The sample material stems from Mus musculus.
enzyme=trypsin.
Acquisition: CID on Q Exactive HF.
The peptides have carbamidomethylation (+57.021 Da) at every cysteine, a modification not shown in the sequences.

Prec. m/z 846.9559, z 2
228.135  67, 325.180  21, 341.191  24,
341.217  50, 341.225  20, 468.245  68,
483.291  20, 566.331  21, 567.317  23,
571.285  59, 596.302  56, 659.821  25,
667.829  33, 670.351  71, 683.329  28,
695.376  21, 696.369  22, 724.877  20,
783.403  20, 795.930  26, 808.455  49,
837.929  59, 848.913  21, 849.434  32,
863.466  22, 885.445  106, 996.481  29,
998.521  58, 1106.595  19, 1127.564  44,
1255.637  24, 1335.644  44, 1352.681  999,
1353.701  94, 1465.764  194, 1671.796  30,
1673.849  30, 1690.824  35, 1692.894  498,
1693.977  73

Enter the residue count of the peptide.
A total of 16 residues.

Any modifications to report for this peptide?
No modification to report.

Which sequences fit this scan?
GAVLPQEISQVTEGHK
Match probability: 0.99
Other contenders: n/a

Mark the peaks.
228.14 -> b(3) | 341.19 -> y(3) | 341.22 -> b(4) | 468.25 -> internal-LPQE | 566.33 -> b(6) | 571.29 -> y(5) | 667.83 -> y(12)-H2O++ | 670.35 -> y(6) | 695.38 -> b(7) | 724.88 -> y(13)-NH3++ | 808.46 -> b(8) | 837.93 -> precursor-H2O++ | 885.45 -> y(8) | 998.52 -> y(9) | 1127.56 -> y(10) | 1255.64 -> y(11) | 1335.64 -> y(12)-NH3 | 1352.68 -> b(13) | 1465.76 -> y(13) | 1692.89 -> precursor

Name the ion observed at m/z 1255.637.
The peak at m/z 1255.637 comes from y(11), that is, the last 11 residues (QEISQVTEGHK), charge 1+.

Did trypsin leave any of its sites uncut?
No missed sites.